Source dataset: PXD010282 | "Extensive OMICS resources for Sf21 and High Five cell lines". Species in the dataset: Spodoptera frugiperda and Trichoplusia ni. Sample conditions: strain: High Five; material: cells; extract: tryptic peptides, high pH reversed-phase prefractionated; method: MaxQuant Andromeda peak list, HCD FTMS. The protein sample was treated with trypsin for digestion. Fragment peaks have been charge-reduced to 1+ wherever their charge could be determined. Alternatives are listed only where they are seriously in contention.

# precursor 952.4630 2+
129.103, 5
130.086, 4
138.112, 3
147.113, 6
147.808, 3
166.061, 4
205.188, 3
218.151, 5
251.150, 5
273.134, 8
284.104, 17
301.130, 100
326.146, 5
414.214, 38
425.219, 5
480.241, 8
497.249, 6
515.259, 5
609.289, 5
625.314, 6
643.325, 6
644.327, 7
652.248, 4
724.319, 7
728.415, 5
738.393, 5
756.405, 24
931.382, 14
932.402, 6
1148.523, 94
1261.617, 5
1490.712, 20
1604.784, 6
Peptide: YHLTQLPNNVDEFDAK (confidence 99%)
Modified residues: none
Elemental formula: C85H126N22O28
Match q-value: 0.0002
Precursor neutral mass: 1902.911 Da
Matched peaks: 129.103 y1-H2O; 130.086 y1-NH3; 147.113 y1; 218.151 y2; 251.150 int(HL); 273.134 a2; 301.130 b2; 326.146 int(PNN); 414.214 b3; 480.241 y4; 497.249 b4-H2O; 515.259 b4; 609.289 y5; 625.314 b5-H2O; 643.325 b5; 724.319 y6; 728.415 a6; 738.393 b6-H2O; 756.405 b6; 1148.523 y10; 1261.617 y11; 1490.712 y13